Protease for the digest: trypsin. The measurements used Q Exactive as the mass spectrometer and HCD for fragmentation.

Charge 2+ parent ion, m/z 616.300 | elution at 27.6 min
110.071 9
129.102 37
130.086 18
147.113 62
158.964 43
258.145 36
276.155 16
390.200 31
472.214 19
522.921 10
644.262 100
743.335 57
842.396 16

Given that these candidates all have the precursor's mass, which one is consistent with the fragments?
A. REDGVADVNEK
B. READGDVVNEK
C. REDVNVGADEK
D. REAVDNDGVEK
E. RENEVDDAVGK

B

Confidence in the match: almost certain, 99%
Annotation: b6 (644.262), y1 (147.113), b7 (743.335), y1-H2O (129.102), y2-H2O (258.145), y3 (390.200), b4 (472.214), y1-NH3 (130.086), y2 (276.155), b8 (842.396)